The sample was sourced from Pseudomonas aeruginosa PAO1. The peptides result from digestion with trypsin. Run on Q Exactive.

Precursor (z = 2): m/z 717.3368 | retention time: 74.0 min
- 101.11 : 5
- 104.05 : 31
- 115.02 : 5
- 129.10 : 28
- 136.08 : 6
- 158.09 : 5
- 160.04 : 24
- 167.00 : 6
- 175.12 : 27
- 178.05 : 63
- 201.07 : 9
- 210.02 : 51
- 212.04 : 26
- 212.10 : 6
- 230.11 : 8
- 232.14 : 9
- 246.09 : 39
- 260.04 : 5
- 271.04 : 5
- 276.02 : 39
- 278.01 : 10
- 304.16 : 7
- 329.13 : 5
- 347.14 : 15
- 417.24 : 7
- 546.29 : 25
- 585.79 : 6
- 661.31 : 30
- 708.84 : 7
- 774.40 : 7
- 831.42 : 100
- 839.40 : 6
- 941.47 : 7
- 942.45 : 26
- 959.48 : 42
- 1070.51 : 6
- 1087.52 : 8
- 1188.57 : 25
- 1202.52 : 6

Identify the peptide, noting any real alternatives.
1) MNTQQGLDEIER (0.99)

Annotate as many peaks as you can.
y1+ (175.12) | y2+ (304.16) | y3+ (417.24) | y4+ (546.29) | y5+ (661.31) | y6+ (774.40) | y7+ (831.42) | y8+ (959.48) | y9+ (1087.52) | y10+ (1188.57) | b2+ (246.09) | b3+ (347.14) | y1-NH3+ (158.09) | y8-H2O+ (941.47) | y8-NH3+ (942.45) | y9-NH3+ (1070.51) | y10-H2O++ (585.79) | b3-H2O+ (329.13) | precursor-NH3++ (708.84) | internal TQ-H2O (212.10) | internal TQ (230.11) | imm(M) (104.05)

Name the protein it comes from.
Polyphosphate kinase (ppk1, A0A072ZIY4), residues 1 to 12 (other genes whose proteins hold it: 1).

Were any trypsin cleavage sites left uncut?
The peptide contains none.